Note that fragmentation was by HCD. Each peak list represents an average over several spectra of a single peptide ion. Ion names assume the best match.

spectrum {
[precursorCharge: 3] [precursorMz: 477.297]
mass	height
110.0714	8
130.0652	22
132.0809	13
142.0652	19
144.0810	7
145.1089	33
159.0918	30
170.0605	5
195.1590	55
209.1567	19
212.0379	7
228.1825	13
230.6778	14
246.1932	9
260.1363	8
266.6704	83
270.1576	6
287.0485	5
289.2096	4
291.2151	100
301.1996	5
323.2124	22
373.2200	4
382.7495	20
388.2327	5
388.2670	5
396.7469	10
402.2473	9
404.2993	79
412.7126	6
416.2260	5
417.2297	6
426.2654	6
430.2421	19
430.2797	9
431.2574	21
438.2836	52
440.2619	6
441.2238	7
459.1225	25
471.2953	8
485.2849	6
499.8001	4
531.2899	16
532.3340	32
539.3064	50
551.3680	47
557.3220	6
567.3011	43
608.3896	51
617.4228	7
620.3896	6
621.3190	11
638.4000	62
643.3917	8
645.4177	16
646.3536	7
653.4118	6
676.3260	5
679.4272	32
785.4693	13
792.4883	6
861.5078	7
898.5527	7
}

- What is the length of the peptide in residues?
  A total of 8 residues.

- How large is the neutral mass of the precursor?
  M = (m/z − 1.00728) × 3 = 1428.869 Da.

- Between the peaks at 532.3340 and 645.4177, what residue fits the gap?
  The spacing of 113.0837 matches leucine or isoleucine (L/I), whose residue mass is 113.0841.

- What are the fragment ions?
  y1+ +K(itraq4)	291.2151
y2+ +L	404.2993
y3+ +F	551.3680
y4+ +S	638.4000
y5+ +F	785.4693
y6+ +L	898.5527
b1++ +(itraq4)-K(itraq4)	209.1567
b2+ +D	532.3340
b2++	266.6704
b3+ +L	645.4177
b3++	323.2124
b4+ +F	792.4883
b4++	396.7469
b5++ +S	440.2619
y4-H2O+	620.3896
b4-NH3++	388.2327
b5-H2O+	861.5078
b5-H2O++	431.2574
a3+	617.4228
precursor-H2O+++	471.2953
whole tag	145.1089

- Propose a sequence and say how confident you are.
  (itraq4)-K(itraq4)DLFSFLK(itraq4) [99%]

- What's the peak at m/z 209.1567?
  That peak, m/z 209.1567, is b1++: the first residue (K), charge 2+.

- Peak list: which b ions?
  b1, b2, b3, b4 and b5.

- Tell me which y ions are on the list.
  y1, y2, y3, y4, y5 and y6.